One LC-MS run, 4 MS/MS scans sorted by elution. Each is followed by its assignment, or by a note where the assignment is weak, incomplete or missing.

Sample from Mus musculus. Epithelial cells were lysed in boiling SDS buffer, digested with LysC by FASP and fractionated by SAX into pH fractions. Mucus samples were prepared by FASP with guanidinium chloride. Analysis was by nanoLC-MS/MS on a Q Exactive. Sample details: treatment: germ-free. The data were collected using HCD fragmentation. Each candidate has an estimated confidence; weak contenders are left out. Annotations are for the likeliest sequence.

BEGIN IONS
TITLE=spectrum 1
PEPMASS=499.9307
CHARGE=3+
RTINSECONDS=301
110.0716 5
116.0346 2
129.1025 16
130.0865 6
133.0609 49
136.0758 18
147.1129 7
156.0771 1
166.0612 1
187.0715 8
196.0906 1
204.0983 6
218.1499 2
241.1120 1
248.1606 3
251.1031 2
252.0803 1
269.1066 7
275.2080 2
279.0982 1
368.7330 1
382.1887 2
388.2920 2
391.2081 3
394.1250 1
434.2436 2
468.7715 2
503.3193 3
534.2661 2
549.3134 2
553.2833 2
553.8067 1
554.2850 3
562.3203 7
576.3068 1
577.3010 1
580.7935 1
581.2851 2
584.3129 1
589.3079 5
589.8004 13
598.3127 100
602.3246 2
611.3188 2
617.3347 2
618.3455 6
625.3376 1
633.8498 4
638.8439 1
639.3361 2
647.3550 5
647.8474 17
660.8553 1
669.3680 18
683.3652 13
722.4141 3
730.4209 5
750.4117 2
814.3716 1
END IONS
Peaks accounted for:
- 116.0346: y1-NH3
- 133.0609: y1
- 187.0715: y2-NH3
- 204.0983: y2
- 368.7330: b6^2
- 468.7715: b8^2
- 589.3079: b11-H2O^2
- 589.8004: b11-NH3^2
- 598.3127: b11^2
- 638.8439: b12-H2O^2
- 639.3361: b12-NH3^2
- 647.8474: b12^2
- 683.3652: b13^2
Sequences that fit:
1. KPRPTRAEGSDVAN	90%
Mods: none
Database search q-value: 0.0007
Organism: Mus musculus
Residues the ladder does not order: K1-R6, A7-E8, G9-D11

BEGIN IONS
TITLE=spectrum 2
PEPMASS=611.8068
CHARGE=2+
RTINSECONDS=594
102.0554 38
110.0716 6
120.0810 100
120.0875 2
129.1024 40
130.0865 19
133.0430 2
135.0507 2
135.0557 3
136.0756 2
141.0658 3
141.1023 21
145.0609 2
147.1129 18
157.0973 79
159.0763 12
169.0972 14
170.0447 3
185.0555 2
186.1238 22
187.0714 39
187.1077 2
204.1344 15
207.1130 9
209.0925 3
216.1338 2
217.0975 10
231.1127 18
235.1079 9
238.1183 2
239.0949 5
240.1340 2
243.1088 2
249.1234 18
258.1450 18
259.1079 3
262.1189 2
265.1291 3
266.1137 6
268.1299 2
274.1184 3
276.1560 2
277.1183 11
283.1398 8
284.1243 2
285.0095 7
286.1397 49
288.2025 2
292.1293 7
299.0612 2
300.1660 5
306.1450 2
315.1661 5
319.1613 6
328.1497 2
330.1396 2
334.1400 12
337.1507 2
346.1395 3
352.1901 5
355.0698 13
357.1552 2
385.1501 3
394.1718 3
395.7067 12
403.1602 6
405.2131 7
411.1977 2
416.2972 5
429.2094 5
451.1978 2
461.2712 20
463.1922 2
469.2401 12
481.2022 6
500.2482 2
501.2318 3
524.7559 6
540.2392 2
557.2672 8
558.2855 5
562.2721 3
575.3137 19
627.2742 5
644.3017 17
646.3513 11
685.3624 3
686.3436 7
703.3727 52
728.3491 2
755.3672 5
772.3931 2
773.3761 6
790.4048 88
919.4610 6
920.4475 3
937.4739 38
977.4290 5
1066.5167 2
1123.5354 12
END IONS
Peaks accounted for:
- 102.0554: imm. E
- 120.0810: imm. F
- 129.1024: a2
- 130.0865: y1-NH3
- 145.0609: internal-SG
- 147.1129: y1
- 157.0973: b2
- 159.0763: internal-GE-CO
- 187.0714: internal-GE
- 207.1130: internal-FS-CO
- 217.0975: internal-FS-H2O
- 235.1079: internal-FS
- 243.1088: internal-GAN
- 249.1234: internal-EF-CO
- 258.1450: a3
- 259.1079: internal-EF-H2O
- 268.1299: b3-H2O
- 274.1184: internal-FSG-H2O
- 276.1560: y2
- 277.1183: internal-EF
- 286.1397: b3
- 292.1293: internal-FSG
- 300.1660: internal-NK[+57.0215]
- 315.1661: y5-NH3^2
- 330.1396: internal-SGAN
- 334.1400: internal-GEF
- 352.1901: y6^2
- 395.7067: y7^2
- 411.1977: internal-NK[+57.0215]E-H2O
- 429.2094: internal-NK[+57.0215]E
- 461.2712: y3
- 469.2401: y8^2
- 500.2482: internal-ANK[+57.0215]E
- 524.7559: y9-H2O^2
- 558.2855: y4-NH3
- 562.2721: y10^2
- 575.3137: y4
- 646.3513: y5
- 685.3624: y6-H2O
- 686.3436: y6-NH3
- 703.3727: y6
- 772.3931: y7-H2O
- 773.3761: y7-NH3
- 790.4048: y7
- 919.4610: y8-H2O
- 920.4475: y8-NH3
- 937.4739: y8
- 1066.5167: y9
- 1123.5354: y10
Sequences that fit:
1. VGEFSGANK[+57.0215]EK	70%

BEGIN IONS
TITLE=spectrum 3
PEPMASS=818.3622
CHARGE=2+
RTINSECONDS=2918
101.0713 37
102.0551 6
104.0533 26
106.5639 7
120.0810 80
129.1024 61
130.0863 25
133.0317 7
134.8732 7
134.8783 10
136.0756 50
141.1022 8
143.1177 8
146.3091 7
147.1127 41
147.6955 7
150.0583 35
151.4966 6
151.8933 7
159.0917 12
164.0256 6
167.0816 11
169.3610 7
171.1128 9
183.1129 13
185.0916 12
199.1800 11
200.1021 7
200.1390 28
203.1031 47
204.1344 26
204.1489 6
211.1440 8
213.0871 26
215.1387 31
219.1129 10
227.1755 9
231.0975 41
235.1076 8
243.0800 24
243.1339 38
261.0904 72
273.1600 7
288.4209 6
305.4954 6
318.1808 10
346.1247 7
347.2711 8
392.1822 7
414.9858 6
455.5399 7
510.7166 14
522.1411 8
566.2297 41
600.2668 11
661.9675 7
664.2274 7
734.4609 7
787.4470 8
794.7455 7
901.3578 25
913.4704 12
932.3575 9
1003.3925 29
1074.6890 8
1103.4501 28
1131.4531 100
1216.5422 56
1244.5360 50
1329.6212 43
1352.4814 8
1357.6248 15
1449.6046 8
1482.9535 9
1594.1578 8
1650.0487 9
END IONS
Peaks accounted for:
- 101.0713: imm. Q
- 102.0551: imm. E
- 104.0533: imm. M
- 150.0583: y1
- 203.1031: a2
- 213.0871: b2-H2O
- 231.0975: b2
- 261.0904: y2-H2O
- 346.1247: b3
- 392.1822: y3
- 566.2297: b10^2
- 932.3575: b8
- 1003.3925: b9
- 1131.4531: b10
- 1216.5422: a11
- 1244.5360: b11
- 1329.6212: a12
- 1357.6248: b12
Sequences that fit:
1. TEDDADREAQLLEM	99%
Mods: none
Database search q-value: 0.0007
Organism: Mus musculus
Residues the ladder does not order: T1-E2, D4-E8

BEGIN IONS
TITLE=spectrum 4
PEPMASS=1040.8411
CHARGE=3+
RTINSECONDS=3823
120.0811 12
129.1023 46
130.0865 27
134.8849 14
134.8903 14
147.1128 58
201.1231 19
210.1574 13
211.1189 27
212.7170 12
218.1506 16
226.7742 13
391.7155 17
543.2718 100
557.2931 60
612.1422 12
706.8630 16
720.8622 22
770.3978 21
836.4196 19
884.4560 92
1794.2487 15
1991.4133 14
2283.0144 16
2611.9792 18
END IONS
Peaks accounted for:
- 129.1023: y1-H2O
- 130.0865: y1-NH3
- 147.1128: y1
- 201.1231: y2-NH3
- 211.1189: b2-NH3
- 218.1506: y2
- 391.7155: b7^2
- 543.2718: b10^2
- 720.8622: b14^2
- 770.3978: b15^2
- 836.4196: y8
- 884.4560: b17^2
Sequences that fit:
1. ARPTRAETSDVANAVLDGADC[+57.0215]IMLSGETAK as its M+1 isotope	90%
Mods: carbamidomethylation on C21
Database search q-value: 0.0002
Organism: Mus musculus
Residues the ladder does not order: A1-E7, T8-D10, V11-A14, L16-D17, G18-I22, M23-T28